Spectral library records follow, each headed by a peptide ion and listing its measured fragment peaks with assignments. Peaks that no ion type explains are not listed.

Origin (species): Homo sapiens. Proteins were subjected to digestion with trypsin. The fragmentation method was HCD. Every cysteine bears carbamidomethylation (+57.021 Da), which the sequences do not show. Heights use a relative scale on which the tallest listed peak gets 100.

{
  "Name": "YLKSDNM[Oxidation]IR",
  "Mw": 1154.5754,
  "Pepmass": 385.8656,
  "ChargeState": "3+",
  "peak_list": [[136.076, 100, "imm. Y"], [175.119, 9, "y(1)+"], [242.186, 4, "int. LK"], [249.159, 13, "a(2)+"], [277.155, 2, "b(2)+"], [288.203, 8, "y(2)+"], [331.163, 2, "int. KSD"], [364.535, 2, "precursor-CH4SO+++"], [371.239, 3, "y(3)-CH4SO+"], [380.194, 1, "precursor-NH3+++"], [408.221, 10, "y(7)-CH4SO++"], [431.221, 2, "y(7)-H2O++"], [431.708, 6, "y(7)-NH3++"], [435.238, 4, "y(3)+"], [440.220, 21, "y(7)++"], [464.763, 5, "y(8)-CH4SO++"], [488.255, 3, "y(8)-NH3++"], [496.762, 12, "y(8)++"], [549.280, 4, "y(4)+"], [664.311, 3, "y(5)+"], [687.342, 14, "y(6)-CH4SO+"], [733.336, 3, "y(6)-H2O+"], [734.311, 3, "y(6)-NH3+"], [751.340, 27, "y(6)+"]]
}
ID confidence: 99%

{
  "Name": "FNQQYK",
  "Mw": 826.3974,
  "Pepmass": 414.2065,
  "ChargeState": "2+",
  "peak_list": [[120.082, 100, "imm. F"], [129.103, 11, "y(1)-H2O+"], [130.087, 4, "y(1)-NH3+"], [136.076, 8, "imm. Y"], [147.113, 10, "y(1)+"], [243.110, 7, "int. NQ"], [245.093, 8, "b(2)-NH3+"], [262.119, 4, "b(2)+"], [292.166, 2, "y(2)-H2O+"], [310.179, 13, "y(2)+"], [371.168, 3, "int. NQQ"], [373.152, 3, "b(3)-NH3+"], [390.174, 2, "b(3)+"], [420.227, 4, "y(3)-H2O+"], [421.211, 7, "y(3)-NH3+"], [438.238, 3, "y(3)+"], [548.286, 10, "y(4)-H2O+"], [549.270, 19, "y(4)-NH3+"], [566.297, 3, "y(4)+"], [663.312, 15, "y(5)-NH3+"], [680.342, 17, "y(5)+"]]
}
ID confidence: 99%

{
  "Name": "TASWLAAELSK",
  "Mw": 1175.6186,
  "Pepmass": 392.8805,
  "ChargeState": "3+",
  "peak_list": [[115.087, 21, "int. AA-CO"], [129.102, 55, "y(1)-H2O+"], [130.086, 26, "y(1)-NH3+"], [143.082, 31, "int. AA"], [145.097, 58, "a(2)+"], [147.113, 41, "y(1)+"], [155.082, 15, "b(2)-H2O+"], [159.078, 7, "int. AS"], [159.092, 80, "imm. W"], [173.092, 76, "b(2)+"], [201.087, 46, "int. AE"], [201.124, 10, "int. LS"], [216.135, 29, "y(2)-H2O+"], [234.145, 100, "y(2)+"], [242.114, 16, "b(3)-H2O+"], [246.124, 26, "int. SW-CO"], [256.108, 12, "int. SW-H2O"], [260.124, 18, "b(3)+"], [272.124, 26, "int. AAE"], [274.119, 34, "int. SW"], [329.219, 5, "y(3)-H2O+"], [347.229, 65, "y(3)+"], [428.192, 20, "b(4)-H2O+"], [458.262, 36, "y(4)-H2O+"], [476.270, 40, "y(4)+"], [531.293, 5, "a(5)+"], [541.276, 16, "b(5)-H2O+"], [547.309, 69, "y(5)+"], [559.290, 6, "b(5)+"], [618.345, 65, "y(6)+"]]
}
ID confidence: 99%

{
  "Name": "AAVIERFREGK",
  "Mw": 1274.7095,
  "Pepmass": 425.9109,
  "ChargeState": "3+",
  "peak_list": [[115.087, 26, "a(2)+"], [129.102, 10, "y(1)-H2O+"], [130.086, 8, "y(1)-NH3+"], [143.082, 14, "b(2)+"], [147.113, 10, "y(1)+"], [185.165, 11, "int. VI-CO"], [204.134, 3, "y(2)+"], [213.160, 3, "int. VI"], [315.167, 3, "y(3)-H2O+"], [378.552, 6, "y(9)+++"], [396.728, 9, "y(6)++"], [402.233, 4, "y(10)+++"], [461.249, 7, "y(7)++"], [508.786, 5, "y(8)-H2O++"], [509.280, 11, "y(8)-NH3++"], [517.791, 44, "y(8)++"], [558.320, 9, "y(9)-H2O++"], [558.814, 17, "y(9)-NH3++"], [567.325, 100, "y(9)++"], [593.839, 5, "y(10)-H2O++"], [594.333, 10, "y(10)-NH3++"], [602.844, 58, "y(10)++"], [636.346, 3, "y(5)+"], [904.464, 6, "y(7)-NH3+"]]
}
ID confidence: 99%

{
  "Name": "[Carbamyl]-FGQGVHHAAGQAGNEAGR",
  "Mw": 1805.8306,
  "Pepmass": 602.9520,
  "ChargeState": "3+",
  "peak_list": [[120.080, 100, "imm. F"], [163.086, 60, "a(1)+"], [175.119, 34, "y(1)+"], [191.081, 14, "b(1)+"], [209.103, 12, "int. HA"], [232.140, 9, "y(2)+"], [243.108, 8, "int. GQG"], [244.092, 8, "int. NE"], [248.102, 8, "b(2)+"], [275.124, 8, "int. HH"], [294.157, 7, "int. GVH"], [303.177, 22, "y(3)+"], [432.220, 7, "y(4)+"], [546.263, 17, "y(5)+"], [569.768, 15, "y(12)++"], [638.299, 22, "y(13)++"], [674.319, 43, "y(7)+"], [716.346, 13, "y(15)++"], [808.883, 18, "y(17)++"], [809.383, 24, "y(17)++ 13C"], [842.374, 11, "y(9)-NH3+"], [859.400, 27, "y(9)+"], [930.439, 28, "y(10)+"], [988.442, 8, "b(10)-NH3+"], [1001.473, 31, "y(11)+"], [1138.529, 21, "y(12)+"]]
}
ID confidence: 99%

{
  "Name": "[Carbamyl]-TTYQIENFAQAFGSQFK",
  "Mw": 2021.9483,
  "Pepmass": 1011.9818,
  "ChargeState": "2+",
  "peak_list": [[147.113, 12, "y(1)+"], [214.155, 7, "int. QI-CO"], [228.098, 62, "b(2)-H2O+"], [237.123, 13, "int. TY-CO"], [242.150, 6, "int. QI"], [246.108, 23, "b(2)+"], [265.118, 13, "int. TY"], [292.129, 52, "int. YQ"], [294.181, 29, "y(2)+"], [363.166, 12, "int. SQF"], [371.192, 9, "int. QIE"], [375.166, 6, "int. TYQ-H2O"], [381.176, 16, "a(3)+"], [391.161, 50, "b(3)-H2O+"], [393.176, 42, "int. TYQ"], [404.231, 5, "y(3)-H2O+"], [405.213, 12, "y(3)-NH3+"], [409.171, 61, "b(3)+"], [422.240, 13, "y(3)+"], [506.261, 6, "int. TYQI"], [509.272, 26, "y(4)+"], [519.219, 9, "b(4)-H2O+"], [537.230, 62, "b(4)+"], [548.284, 5, "y(5)-H2O+"], [566.293, 96, "y(5)+"], [632.304, 6, "b(5)-H2O+"], [633.292, 6, "b(5)-NH3+"], [650.314, 53, "b(5)+"], [713.361, 67, "y(6)+"], [779.356, 11, "b(6)+"], [784.398, 70, "y(7)+"], [798.894, 7, "y(14)-H2O++"], [894.443, 6, "y(8)-H2O+"], [895.432, 20, "y(8)-NH3+"], [912.457, 39, "y(8)+"], [966.468, 4, "y(9)-NH3+"], [983.494, 79, "y(9)+"], [1023.446, 7, "b(8)-NH3+"], [1040.468, 51, "b(8)+"], [1130.562, 39, "y(10)+"], [1227.577, 8, "y(11)-NH3+"], [1244.606, 60, "y(11)+"], [1310.601, 15, "b(11)+"], [1355.639, 9, "y(12)-H2O+"], [1356.628, 20, "y(12)-NH3+"], [1373.649, 100, "y(12)+"], [1469.709, 9, "y(13)-NH3+"], [1486.732, 60, "y(13)+"], [1597.771, 13, "y(14)-NH3+"], [1614.794, 18, "y(14)+"]]
}
ID confidence: 99%